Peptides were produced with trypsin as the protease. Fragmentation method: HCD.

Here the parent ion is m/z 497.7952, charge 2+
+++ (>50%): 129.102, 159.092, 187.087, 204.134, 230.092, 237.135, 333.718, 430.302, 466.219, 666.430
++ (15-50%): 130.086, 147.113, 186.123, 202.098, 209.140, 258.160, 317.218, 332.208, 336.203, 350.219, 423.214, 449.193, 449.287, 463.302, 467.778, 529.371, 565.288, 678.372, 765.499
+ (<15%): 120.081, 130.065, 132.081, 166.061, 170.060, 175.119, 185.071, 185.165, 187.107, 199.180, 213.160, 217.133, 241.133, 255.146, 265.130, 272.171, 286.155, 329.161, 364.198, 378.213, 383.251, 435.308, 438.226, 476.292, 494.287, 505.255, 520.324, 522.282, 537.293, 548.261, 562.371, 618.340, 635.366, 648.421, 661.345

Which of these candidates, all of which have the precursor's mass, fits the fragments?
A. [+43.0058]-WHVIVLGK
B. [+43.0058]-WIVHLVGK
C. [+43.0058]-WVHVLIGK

C

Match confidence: very high
Fragment annotation: 129.102 -> y1-H2O+ | 130.086 -> y1-NH3+ | 147.113 -> y1+ | 159.092 -> Imm-W | 185.165 -> internal VL-CO | 186.123 -> y2-H2O+ | 187.107 -> y2-NH3+ | 202.098 -> a1+ | 204.134 -> y2+ | 209.140 -> internal VH-CO | 213.160 -> internal VL | 230.092 -> b1+ | 237.135 -> internal VH | 317.218 -> y3+ | 329.161 -> b2+ | 333.718 -> y6++ | 336.203 -> internal VHV | 350.219 -> internal HVL | 383.251 -> y7++ | 430.302 -> y4+ | 438.226 -> a3+ | 449.287 -> internal VHVL | 463.302 -> internal HVLI | 466.219 -> b3+ | 529.371 -> y5+ | 537.293 -> a4+ | 565.288 -> b4+ | 666.430 -> y6+ | 678.372 -> b5+ | 765.499 -> y7+